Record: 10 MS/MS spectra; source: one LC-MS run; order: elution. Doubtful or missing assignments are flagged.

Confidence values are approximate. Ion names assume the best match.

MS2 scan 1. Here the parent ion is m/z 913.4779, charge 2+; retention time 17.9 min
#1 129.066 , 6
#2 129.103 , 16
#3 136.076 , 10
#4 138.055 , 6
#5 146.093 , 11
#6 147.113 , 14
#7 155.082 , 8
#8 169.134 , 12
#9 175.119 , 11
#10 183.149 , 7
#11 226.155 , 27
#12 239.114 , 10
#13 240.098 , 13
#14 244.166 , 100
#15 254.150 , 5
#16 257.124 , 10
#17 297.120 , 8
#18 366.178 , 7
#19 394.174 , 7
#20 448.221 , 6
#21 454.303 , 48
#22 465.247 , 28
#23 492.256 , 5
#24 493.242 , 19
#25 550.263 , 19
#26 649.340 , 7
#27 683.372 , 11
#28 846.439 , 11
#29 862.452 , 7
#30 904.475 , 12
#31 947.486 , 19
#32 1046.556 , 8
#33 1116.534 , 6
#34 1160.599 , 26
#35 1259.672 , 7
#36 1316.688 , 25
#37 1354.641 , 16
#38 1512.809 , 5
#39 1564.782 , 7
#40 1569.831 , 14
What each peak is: 147.113 y_1 +K, 244.166 y_2 +P, 454.303 y_4 +PI, 683.372 y_7 +GGD, 846.439 y_8 +Y, 947.486 y_9 +T, 1046.556 y_10 +V, 1160.599 y_11 +N, 1259.672 y_12 +V, 1316.688 y_13 +G, 1512.809 y_15 +PV, 1569.831 y_16 +G, 257.124 b_2 +QQ, 129.103 y_1-H2O, 226.155 y_2-H2O, 239.114 b_2-H2O, 240.098 b_2-NH3, 297.120 b_3-NH3, 394.174 b_4-NH3, 492.256 b_5-H2O, 493.242 b_5-NH3, 550.263 b_6-NH3, 862.452 b_9-NH3, 1354.641 b_14-H2O, 1564.782 b_16-H2O, 904.475 p-H2O^2+, 155.082 internal-GP, 254.150 internal-GPV, 136.076 imm Y
Match: QQGPVGVNVTYGGDPIPK 99%
Bonds covered: 12 of 17
Neutral mass: 1824.941 Da
Residues whose order the peaks leave open: P4-V5, G12-D14, P15-I16

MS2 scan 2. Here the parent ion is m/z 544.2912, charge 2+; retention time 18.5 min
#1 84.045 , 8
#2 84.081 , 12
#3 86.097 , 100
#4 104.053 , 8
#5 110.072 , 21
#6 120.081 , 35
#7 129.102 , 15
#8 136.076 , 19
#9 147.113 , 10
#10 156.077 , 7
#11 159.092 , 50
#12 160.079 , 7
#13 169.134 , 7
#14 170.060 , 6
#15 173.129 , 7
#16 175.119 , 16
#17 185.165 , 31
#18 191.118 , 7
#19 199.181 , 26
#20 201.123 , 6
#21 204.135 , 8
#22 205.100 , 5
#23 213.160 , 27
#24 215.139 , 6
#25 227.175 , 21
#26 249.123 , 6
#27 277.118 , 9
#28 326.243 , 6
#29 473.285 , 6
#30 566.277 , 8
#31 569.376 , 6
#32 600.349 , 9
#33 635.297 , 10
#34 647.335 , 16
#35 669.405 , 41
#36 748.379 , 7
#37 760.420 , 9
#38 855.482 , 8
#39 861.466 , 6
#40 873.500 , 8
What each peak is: 175.119 y_1 +R, 473.285 y_4 +QAV, 669.405 y_6 +PV, 855.482 y_7 +W, 205.100 a_2, 84.045 imm Q-NH3, 104.053 imm M, 159.092 imm W
Match: MTWPVQAVR 80%
Neutral mass: 1086.568 Da

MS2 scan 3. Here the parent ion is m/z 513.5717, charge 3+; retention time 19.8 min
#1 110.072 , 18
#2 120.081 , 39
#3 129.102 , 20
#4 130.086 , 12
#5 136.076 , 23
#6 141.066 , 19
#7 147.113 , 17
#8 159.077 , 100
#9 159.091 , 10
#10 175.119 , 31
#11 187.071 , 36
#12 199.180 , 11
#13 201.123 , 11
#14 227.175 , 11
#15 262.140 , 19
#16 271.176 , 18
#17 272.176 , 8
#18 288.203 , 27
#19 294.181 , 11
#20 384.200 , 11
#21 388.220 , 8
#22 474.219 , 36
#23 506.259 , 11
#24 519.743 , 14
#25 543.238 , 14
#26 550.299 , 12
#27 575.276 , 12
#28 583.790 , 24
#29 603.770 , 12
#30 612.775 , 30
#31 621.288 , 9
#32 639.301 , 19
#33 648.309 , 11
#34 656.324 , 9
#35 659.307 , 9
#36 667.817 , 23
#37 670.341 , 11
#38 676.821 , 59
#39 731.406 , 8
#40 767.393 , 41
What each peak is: 147.113 y_1 +K, 388.220 y_4 +GPS, 583.790 y_12^2+, 648.309 y_13^2+ +E, 676.821 y_14^2+ +G, 187.071 b_2 +DA, 129.102 y_1-H2O, 130.086 y_1-NH3, 575.276 y_12-NH3^2+, 639.301 y_13-H2O^2+, 667.817 y_14-H2O^2+, 159.077 a_2
Match: DAGEGGLSLAIEGPSK + a calcium ion in place of two protons (+37.947 Da) (site open) 40%
Neutral mass: 1537.693 Da

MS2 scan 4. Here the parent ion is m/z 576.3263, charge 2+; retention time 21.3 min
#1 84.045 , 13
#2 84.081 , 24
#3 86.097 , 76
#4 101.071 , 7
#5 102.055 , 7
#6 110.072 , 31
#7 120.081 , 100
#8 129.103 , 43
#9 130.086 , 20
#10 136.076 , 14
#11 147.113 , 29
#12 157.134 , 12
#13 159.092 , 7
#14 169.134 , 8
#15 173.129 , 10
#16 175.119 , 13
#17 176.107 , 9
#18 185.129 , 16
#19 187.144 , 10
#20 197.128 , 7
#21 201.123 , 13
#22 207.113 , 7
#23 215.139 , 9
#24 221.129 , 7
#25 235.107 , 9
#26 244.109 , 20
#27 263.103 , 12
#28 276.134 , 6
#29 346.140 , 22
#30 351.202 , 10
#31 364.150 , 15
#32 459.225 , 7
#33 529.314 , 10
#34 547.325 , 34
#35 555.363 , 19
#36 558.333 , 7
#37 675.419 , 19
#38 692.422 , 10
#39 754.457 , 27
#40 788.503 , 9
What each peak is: 147.113 y_1 +K, 351.202 y_3 +GF, 547.325 y_5 +PV, 675.419 y_6 +K, 788.503 y_7 +I, 263.103 b_2 +(+27.99)-SF, 364.150 b_3 +T, 129.103 y_1-H2O, 130.086 y_1-NH3, 346.140 b_3-H2O, 459.225 b_4-H2O, 235.107 a_2, 169.134 internal-PV-CO, 187.144 internal-TI-CO, 197.128 internal-PV, 215.139 internal-TI, 84.081 imm K-NH3, 86.097 imm L/I, 120.081 imm F
Match: (+27.99)-SFTIKPVGFK 50%; else S(+27.99)FTIKPVGFK 30%
Positional isomers that this scan does not fully resolve.
Neutral mass: 1150.638 Da

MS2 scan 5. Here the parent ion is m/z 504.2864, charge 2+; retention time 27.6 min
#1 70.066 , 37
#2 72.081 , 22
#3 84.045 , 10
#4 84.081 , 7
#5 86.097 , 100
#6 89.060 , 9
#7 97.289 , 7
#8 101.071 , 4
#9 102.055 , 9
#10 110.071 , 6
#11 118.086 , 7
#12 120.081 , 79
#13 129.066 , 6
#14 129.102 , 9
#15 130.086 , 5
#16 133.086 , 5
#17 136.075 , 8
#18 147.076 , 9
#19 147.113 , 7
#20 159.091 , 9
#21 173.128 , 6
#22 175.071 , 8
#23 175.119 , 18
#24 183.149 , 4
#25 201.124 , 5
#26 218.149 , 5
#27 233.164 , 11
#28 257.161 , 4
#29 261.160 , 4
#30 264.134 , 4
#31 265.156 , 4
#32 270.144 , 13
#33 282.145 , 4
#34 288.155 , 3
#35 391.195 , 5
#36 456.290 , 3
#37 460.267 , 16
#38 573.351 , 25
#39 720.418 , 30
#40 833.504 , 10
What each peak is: 175.119 y_1 +R, 460.267 y_3 +WV, 573.351 y_4 +L, 720.418 y_5 +F, 833.504 y_6 +L, 175.071 b_2 +SS, 288.155 b_3 +L, 257.161 y_2-NH3, 270.144 b_3-H2O, 147.076 a_2, 173.128 internal-SL-CO, 201.124 internal-SL, 233.164 internal-LF-CO, 261.160 internal-LF, 72.081 imm V, 86.097 imm L/I, 120.081 imm F, 159.091 imm W
Match: SSLFLWVR 99%
Bonds covered: 5 of 7
Neutral mass: 1006.558 Da
Residues whose order the peaks leave open: W6-V7

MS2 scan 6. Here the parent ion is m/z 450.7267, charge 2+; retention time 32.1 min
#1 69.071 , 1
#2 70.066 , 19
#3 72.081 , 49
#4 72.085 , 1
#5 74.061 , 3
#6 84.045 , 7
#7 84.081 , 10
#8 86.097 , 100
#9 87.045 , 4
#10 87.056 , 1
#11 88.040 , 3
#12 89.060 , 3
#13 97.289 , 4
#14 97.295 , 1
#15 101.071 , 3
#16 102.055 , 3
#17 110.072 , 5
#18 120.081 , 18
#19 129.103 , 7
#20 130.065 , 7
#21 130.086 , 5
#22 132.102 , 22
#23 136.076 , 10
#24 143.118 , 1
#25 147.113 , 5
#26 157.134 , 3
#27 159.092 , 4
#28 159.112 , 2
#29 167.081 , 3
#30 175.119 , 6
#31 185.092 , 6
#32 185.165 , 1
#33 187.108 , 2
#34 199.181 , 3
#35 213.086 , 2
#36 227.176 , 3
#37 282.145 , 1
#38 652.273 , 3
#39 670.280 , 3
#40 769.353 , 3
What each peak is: -
Match: none found
Neutral mass: 899.439 Da

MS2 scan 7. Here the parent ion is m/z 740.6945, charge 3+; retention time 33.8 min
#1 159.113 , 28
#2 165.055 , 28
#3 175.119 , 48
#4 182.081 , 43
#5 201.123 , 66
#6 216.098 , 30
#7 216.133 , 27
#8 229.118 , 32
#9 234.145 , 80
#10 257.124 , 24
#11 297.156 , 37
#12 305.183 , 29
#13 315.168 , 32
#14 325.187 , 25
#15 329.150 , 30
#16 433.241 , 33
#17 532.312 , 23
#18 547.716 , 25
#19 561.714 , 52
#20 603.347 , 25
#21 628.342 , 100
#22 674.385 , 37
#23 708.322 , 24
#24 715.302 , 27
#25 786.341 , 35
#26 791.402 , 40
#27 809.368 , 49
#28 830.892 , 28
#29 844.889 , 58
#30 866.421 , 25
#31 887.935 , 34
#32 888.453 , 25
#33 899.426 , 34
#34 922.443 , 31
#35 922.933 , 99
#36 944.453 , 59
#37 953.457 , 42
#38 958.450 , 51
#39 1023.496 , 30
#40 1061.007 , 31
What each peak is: 234.145 y_2 +SK, 305.183 y_3 +A, 433.241 y_5 +GA, 532.312 y_6 +V, 603.347 y_7 +A, 674.385 y_8 +A, 887.935 y_17^2+, 953.457 y_18^2+ +M, 1061.007 y_20^2+ +SQ, 315.168 b_3 +VSQ, 216.133 y_2-H2O, 944.453 y_18-H2O^2+, 297.156 b_3-H2O, 159.113 a_2
Match: VSQMAQYFEPLTLAAVGAASK + a calcium ion in place of two protons (+37.947 Da) (site open) 40%
Neutral mass: 2219.062 Da

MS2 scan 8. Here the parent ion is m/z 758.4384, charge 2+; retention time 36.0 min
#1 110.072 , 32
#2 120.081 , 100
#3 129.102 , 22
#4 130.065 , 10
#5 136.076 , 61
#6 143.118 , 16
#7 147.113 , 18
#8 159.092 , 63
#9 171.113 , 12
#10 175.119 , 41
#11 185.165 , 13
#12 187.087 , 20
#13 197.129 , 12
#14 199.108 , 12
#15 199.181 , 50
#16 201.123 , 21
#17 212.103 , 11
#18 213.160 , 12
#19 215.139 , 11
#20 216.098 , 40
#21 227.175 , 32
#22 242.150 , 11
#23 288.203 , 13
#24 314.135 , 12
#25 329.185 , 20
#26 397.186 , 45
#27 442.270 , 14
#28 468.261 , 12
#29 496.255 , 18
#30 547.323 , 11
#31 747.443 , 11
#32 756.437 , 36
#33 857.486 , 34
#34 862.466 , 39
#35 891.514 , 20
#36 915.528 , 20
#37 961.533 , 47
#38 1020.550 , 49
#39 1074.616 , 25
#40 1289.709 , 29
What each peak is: 175.119 y_1 +R, 288.203 y_2 +L, 547.323 y_5 +TAS, 747.443 y_7 +SI, 862.466 y_8 +S(+27.99), 961.533 y_9 +V, 1074.616 y_10 +I, 1289.709 y_12 +SQ, 227.175 b_2 +LI, 442.270 b_4 +SQ, 199.181 a_2, 329.185 internal-ISQ
Match: LISQIVS(+27.99)SITASLR 85%; else LISQIVSS(+27.99)ITASLR 5%
Positional isomers that this scan does not fully resolve.
Bonds covered: 8 of 13
Neutral mass: 1514.862 Da
Residues whose order the peaks leave open: S3-Q4, S8-I9, T10-S12

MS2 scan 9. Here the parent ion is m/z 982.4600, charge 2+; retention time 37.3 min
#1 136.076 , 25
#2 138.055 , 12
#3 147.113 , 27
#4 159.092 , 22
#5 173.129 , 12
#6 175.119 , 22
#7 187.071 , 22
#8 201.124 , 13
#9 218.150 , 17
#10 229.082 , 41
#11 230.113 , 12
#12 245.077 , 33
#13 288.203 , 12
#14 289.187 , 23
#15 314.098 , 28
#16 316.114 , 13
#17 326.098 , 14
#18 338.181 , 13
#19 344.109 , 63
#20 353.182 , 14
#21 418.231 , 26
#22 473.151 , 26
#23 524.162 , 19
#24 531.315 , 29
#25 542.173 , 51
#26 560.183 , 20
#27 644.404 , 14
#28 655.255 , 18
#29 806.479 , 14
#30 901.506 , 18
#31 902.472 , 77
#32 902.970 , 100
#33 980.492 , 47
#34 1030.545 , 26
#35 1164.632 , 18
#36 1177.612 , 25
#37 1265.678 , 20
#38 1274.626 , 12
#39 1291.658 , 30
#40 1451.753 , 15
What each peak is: 147.113 y_1 +K, 218.150 y_2 +A, 289.187 y_3 +A, 418.231 y_4 +E, 531.315 y_5 +L, 644.404 y_6 +I, 901.506 y_8 +EQ, 1030.545 y_9 +E, 1177.612 y_10 +F, 1291.658 y_11 +N, 229.082 b_2 +(+27.99)-EA, 344.109 b_3 +D, 473.151 b_4 +E, 560.183 b_5 +S, 201.124 y_2-NH3, 1274.626 y_11-NH3, 326.098 b_3-H2O, 542.173 b_5-H2O, 655.255 b_6-H2O, 316.114 a_3, 187.071 internal-AD, 245.077 internal-DE
Match: (+27.99)-EADESLNFEEQILEAAK 90%
Bonds covered: 14 of 16
Neutral mass: 1962.905 Da
Residues whose order the peaks leave open: E1-A2, E10-Q11

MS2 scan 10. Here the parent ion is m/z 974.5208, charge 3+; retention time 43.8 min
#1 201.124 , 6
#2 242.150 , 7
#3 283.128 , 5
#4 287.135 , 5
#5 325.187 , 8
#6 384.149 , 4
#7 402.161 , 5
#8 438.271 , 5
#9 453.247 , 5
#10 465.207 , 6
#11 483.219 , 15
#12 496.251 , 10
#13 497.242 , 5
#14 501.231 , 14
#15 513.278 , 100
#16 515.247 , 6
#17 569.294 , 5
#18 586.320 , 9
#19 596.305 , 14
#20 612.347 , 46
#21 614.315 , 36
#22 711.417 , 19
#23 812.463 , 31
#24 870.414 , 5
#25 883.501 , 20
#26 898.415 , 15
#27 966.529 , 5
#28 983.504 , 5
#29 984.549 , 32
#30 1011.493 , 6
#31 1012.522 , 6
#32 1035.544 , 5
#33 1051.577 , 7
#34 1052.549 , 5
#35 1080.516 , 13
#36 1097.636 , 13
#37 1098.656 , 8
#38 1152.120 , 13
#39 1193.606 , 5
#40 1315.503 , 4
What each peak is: -
Match: no peptide assigned
Neutral mass: 2920.541 Da

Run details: Species: Homo sapiens. Proteomic profiling of cerebral thrombi retrieved by mechanical thrombectomy from acute ischemic stroke patients with large vessel occlusion, aimed at finding biomarkers of clinical outcome and understanding stroke physiopathology. Thrombus lysates were separated into gel portions (130-40 kDa and 40-15 kDa) and analysed by label-free LC-MS/MS; these runs are the 130-40 kDa portion of six thrombi. Recorded for this sample: material: cerebral thrombus; clinical group: acute ischemic stroke with large vessel occlusion; treatment: mechanical thrombectomy; extract: gel portion 130-40 kDa, in-gel tryptic digest. Enzyme: trypsin. Run on Q Exactive, fragmented with HCD.